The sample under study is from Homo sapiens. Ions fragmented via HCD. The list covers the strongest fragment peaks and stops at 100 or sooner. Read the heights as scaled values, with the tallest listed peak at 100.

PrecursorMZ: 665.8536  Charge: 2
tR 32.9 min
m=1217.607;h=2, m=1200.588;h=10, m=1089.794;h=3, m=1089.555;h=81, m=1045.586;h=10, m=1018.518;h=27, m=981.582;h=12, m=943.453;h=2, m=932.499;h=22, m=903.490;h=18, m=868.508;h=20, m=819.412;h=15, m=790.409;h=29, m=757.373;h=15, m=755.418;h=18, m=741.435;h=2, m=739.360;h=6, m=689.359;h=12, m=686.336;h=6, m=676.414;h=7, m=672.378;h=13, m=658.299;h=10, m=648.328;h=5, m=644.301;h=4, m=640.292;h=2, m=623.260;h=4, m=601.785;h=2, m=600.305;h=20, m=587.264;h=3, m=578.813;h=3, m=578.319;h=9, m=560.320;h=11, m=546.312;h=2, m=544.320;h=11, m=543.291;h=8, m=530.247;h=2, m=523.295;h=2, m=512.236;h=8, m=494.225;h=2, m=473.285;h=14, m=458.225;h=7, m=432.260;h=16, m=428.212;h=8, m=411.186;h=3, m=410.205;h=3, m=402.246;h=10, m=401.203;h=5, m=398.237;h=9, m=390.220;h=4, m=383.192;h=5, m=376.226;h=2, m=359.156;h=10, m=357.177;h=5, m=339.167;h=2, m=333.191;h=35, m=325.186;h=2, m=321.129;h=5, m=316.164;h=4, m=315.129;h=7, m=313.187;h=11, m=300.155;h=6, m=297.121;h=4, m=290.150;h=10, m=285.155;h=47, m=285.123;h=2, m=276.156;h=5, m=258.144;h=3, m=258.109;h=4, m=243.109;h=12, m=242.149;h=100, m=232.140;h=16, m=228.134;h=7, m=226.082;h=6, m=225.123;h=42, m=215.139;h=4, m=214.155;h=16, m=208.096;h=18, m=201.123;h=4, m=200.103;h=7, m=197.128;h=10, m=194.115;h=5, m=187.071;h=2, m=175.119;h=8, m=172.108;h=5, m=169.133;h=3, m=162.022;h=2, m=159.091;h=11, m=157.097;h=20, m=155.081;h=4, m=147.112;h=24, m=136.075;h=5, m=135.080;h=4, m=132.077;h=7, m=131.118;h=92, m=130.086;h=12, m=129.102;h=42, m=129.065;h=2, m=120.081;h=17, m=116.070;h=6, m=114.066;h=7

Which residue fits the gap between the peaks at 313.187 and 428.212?
Here the gap is 115.025, a match for aspartate (D) with its residue mass of 115.027.

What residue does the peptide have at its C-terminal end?
It is lysine (K).

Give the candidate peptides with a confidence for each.
LQADLTEQVWK (almost certain)

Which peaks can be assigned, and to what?
147.112 is y1 | 333.191 is y2 | 432.260 is y3 | 560.320 is y4 | 689.359 is y5 | 790.409 is y6 | 903.490 is y7 | 1018.518 is y8 | 1089.555 is y9 | 1217.607 is y10 | 242.149 is b2 | 313.187 is b3 | 428.212 is b4 | 129.102 is y1-18 | 130.086 is y1-17 | 316.164 is y2-17 | 543.291 is y4-17 | 1200.588 is y10-17 | 600.305 is y10-18^2 | 225.123 is b2-17 | 410.205 is b4-18 | 411.186 is b4-17 | 214.155 is a2 | 172.108 is int. QA-28 | 187.071 is int. AD | 197.128 is int. LT-18 | 200.103 is int. QA | 215.139 is int. LT | 228.134 is int. QV | 258.109 is int. EQ | 300.155 is int. ADL | 315.129 is int. QAD | 339.167 is int. EQV-18 | 357.177 is int. EQV | 359.156 is int. TEQ | 401.203 is int. ADLT | 458.225 is int. TEQV | 159.091 is imm. W

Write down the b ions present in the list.
b2, b3 and b4.

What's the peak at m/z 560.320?
At m/z 560.320: y4, corresponding to the last 4 residues (QVWK), charge 1+.

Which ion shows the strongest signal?
The signal at m/z 242.149 corresponds to b2, namely the first 2 residues (LQ), charge 1+.

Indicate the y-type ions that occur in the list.
y1, y2, y3, y4, y5, y6, y7, y8, y9 and y10.